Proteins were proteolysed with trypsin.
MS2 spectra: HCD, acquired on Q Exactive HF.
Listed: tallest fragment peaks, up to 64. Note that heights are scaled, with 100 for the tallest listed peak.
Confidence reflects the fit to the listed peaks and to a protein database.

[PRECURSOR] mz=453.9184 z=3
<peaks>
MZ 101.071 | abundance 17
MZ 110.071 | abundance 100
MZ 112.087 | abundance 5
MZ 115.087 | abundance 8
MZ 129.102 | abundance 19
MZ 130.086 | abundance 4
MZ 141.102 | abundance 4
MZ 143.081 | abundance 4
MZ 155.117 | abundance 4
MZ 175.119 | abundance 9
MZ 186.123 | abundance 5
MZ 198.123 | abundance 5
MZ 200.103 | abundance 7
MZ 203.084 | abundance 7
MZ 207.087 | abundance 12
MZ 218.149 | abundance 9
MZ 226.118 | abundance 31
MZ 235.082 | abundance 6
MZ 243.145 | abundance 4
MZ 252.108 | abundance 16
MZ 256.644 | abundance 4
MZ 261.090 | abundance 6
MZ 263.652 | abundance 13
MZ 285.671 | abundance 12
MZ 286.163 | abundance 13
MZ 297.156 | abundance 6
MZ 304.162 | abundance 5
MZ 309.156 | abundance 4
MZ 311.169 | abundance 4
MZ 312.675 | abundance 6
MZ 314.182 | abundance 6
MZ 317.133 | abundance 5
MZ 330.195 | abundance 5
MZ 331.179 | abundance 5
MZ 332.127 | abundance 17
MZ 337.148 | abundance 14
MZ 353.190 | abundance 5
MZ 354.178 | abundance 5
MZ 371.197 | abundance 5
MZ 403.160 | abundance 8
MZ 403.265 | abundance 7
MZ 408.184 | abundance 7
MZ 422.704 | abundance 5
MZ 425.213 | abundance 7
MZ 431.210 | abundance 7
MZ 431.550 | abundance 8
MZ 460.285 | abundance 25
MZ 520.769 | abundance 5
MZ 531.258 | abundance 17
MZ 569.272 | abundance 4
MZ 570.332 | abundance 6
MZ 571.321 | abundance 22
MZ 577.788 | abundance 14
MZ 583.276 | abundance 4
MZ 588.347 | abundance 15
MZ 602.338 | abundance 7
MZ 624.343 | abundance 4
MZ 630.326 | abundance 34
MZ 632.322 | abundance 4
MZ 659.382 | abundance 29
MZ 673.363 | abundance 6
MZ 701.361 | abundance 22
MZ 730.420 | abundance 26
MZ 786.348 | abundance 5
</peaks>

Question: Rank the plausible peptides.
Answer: KAMEAVAAQGK[Carbamidomethyl]AK [high]

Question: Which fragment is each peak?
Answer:
630.33: b6
659.38: y6
730.42: y7
460.29: y4
701.36: b7
571.32: y5-NH3
129.10: y1-H2O
531.26: b5
101.07: Imm-Q
332.13: internal AME
588.35: y5
286.16: y5-NH3 2+
218.15: y2
403.27: y3
314.18: internal GK[Carbamidomethyl]A
330.20: y6 2+
331.18: b3
130.09: y1-NH3